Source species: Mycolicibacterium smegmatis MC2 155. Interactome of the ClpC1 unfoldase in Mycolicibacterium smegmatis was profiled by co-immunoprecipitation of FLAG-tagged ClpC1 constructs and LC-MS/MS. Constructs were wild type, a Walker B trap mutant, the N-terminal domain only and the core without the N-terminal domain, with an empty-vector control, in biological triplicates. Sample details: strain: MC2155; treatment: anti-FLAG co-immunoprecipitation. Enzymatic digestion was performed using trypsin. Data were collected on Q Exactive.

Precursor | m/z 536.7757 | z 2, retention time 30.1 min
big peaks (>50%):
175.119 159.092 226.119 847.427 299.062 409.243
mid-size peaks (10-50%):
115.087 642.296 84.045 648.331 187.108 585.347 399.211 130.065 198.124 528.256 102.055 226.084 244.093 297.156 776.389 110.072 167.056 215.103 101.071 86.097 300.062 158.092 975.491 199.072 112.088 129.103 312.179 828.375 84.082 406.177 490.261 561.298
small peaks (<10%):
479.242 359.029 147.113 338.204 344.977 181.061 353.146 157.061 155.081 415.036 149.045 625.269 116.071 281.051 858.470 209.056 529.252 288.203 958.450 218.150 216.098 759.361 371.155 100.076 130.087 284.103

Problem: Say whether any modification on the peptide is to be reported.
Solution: Nope.

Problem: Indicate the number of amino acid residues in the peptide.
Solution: A total of 10 residues.

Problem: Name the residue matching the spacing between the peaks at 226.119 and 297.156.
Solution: Measured gap 71.037 versus residue mass 71.037: a match to alanine (A).

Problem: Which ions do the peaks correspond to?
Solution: {"175.12": "y1", "490.26": "y4", "561.30": "y5", "648.33": "y6", "776.39": "y7", "847.43": "y8", "975.49": "y9", "226.12": "b2", "297.16": "b3", "158.09": "y1-NH3", "759.36": "y7-NH3", "958.45": "y9-NH3", "479.24": "y9-H2O 2+", "198.12": "a2", "528.26": "p-NH3 2+", "84.05": "imm. Q-NH3", "101.07": "imm. Q", "112.09": "imm. R-NH3"}

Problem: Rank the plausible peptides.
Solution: {"PQAQSATVDR": 0.99}

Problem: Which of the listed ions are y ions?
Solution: y1, y4, y5, y6, y7, y8 and y9.

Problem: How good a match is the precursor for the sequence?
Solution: Calculated m/z 536.7727 implies an error of +5.6 ppm.

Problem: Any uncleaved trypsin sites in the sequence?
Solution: No missed cleavages.

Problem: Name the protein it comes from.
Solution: ATP synthase subunit b-delta (atpFH, A0R203), residues 140 to 149.